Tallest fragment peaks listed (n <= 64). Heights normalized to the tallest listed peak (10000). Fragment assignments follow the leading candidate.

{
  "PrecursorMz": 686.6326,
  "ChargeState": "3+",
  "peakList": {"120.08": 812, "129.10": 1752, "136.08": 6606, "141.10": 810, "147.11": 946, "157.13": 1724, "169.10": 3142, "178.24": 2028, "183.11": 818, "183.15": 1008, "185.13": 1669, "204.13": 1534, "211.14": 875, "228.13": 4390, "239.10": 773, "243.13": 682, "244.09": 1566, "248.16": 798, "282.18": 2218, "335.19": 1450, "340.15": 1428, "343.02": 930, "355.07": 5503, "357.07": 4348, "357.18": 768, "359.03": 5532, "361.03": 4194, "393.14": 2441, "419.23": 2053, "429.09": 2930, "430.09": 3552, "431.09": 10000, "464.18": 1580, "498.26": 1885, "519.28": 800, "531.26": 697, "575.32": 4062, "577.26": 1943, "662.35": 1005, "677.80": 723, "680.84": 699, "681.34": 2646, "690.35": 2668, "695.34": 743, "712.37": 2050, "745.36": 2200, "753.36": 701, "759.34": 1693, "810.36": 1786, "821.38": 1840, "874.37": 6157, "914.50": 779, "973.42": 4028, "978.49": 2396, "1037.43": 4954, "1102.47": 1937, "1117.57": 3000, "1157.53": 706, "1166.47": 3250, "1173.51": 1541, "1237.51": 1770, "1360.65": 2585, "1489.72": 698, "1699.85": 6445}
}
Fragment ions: 147.11 -> y1, 248.16 -> y2, 335.19 -> y3, 498.26 -> y4, 759.34 -> y6, 874.37 -> y7, 1037.43 -> y8, 1166.47 -> y9, 1237.51 -> y10, 185.13 -> b2, 577.26 -> b6, 690.35 -> b7, 821.38 -> b8, 129.10 -> y1-H2O, 695.34 -> y6-CH4SO, 810.36 -> y7-CH4SO, 973.42 -> y8-CH4SO, 1102.47 -> y9-CH4SO, 1173.51 -> y10-CH4SO, 157.13 -> a2, 662.35 -> a7, 393.14 -> internal-YDN, 136.08 -> Imm-Y
Best candidate: LAGGYDLMAEYDNM(+15.99)YSTK
Match probability: 99%
Modified residues: oxidation on M14
Molecular formula: C89H132N20O32S2
Bond coverage: 12 of 17
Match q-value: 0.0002
Protein: Antichymotrypsin-2-like isoform X1 (LOC113492637, A0A7E5VCJ0)
Protein positions: 285-302
Neutral mass: 2056.876 Da
Residues whose order the peaks leave open: L1-A2, G3-D6, N13-M14

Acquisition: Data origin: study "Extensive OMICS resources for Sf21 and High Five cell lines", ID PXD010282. Species listed for the study: Spodoptera frugiperda and Trichoplusia ni. Proteolysis was carried out with trypsin. Fragment peaks have been charge-reduced to 1+ wherever their charge could be determined.